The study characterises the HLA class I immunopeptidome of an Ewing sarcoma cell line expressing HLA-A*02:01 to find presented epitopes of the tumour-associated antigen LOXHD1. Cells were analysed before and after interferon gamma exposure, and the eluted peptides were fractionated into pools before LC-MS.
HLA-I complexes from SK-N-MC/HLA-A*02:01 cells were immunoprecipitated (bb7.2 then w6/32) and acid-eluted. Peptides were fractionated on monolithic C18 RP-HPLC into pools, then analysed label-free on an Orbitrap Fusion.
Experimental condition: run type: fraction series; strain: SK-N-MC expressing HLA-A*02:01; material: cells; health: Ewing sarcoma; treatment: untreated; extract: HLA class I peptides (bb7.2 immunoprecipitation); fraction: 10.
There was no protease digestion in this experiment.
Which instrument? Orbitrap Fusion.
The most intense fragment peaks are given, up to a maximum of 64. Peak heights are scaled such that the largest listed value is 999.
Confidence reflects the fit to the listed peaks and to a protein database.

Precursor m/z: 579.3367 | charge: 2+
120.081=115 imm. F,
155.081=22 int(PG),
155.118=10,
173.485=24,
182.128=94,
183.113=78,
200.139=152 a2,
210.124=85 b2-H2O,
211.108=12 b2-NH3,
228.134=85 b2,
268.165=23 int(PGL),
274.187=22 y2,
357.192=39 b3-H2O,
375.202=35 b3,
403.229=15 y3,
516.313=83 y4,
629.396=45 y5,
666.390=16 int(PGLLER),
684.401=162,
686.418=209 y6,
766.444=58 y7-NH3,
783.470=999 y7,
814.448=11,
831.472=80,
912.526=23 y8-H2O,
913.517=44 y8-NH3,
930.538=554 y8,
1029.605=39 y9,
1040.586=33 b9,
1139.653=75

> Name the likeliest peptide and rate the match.
#1 QVFPGLLERV	0.99

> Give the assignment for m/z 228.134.
Ion b2 is the peak at m/z 228.134: the first 2 residues (QV), charge 1+.

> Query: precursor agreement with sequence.
Against the calculated m/z of 579.3375, the error is -1.4 ppm.

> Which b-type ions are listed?
b2, b3 and b9.

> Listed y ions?
y2, y3, y4, y5, y6, y7, y8 and y9.